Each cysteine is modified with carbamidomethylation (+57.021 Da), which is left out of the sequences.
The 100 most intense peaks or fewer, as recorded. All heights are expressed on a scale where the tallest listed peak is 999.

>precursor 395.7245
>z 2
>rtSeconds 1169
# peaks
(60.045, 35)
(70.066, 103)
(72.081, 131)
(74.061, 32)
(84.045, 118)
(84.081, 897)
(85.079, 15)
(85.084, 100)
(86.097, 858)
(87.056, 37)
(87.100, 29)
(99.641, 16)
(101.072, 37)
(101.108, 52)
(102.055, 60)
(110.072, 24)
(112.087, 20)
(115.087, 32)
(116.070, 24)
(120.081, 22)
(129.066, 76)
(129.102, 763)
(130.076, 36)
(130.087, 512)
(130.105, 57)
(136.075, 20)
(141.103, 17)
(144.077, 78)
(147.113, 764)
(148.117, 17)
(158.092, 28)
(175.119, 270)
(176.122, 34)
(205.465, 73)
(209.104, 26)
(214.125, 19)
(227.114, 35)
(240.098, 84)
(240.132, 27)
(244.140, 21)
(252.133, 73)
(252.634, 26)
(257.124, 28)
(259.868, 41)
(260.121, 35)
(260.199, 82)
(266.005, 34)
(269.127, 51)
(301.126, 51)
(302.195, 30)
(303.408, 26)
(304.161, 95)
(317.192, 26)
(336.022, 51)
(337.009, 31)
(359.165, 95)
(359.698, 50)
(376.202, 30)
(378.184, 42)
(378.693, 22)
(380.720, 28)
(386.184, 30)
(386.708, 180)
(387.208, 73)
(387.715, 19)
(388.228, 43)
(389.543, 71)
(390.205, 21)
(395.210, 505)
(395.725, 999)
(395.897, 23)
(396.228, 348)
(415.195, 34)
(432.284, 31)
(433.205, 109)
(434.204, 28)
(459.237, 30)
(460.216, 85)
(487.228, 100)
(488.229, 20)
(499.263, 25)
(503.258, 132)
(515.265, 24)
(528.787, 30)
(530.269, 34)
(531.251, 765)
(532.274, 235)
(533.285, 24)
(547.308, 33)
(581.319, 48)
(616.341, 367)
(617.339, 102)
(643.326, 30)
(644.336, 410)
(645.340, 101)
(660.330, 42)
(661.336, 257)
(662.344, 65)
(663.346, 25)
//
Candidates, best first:
- SRDTALK (80%)
- SRDTAIK (10%)
Neutral mass: 789.434 Da
Annotated peaks under the best match:
147.113: y1
260.199: y2
432.284: y4
547.308: y5
244.140: b2
359.165: b3
460.216: b4
531.251: b5
644.336: b6
129.102: y1-H2O
130.087: y1-NH3
227.114: b2-NH3
257.124: b5-H2O(2+)
60.045: a1
503.258: a5
616.341: a6
395.725: p(2+)
74.061: Imm-T
84.081: Imm-K-NH3
86.097: Imm-L/I
101.108: Imm-K
112.087: Imm-R-NH3
85.084: Imm-K-NH3 M+1
87.100: Imm-L/I M+1
130.105: y1-H2O M+1
148.117: y1 M+1
396.228: p(2+) M+1
617.339: a6 M+1
645.340: b6 M+1

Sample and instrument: The sample analysed here came from Homo sapiens. The study examines how H3.3K27M oncohistones drive CREB5/ID1 expression to sustain stem-like states in diffuse intrinsic pontine glioma (DIPG) cells, and how CREB5 works with the chromatin remodeler BRG1. This dataset is an anti-Flag immunoprecipitation mass spectrometry experiment in DIPG cells, comparing a Flag-tagged bait with an empty vector control. Digestion protease: trypsin. The mass spectrometer used was Q Exactive HF, with HCD as the fragmentation method.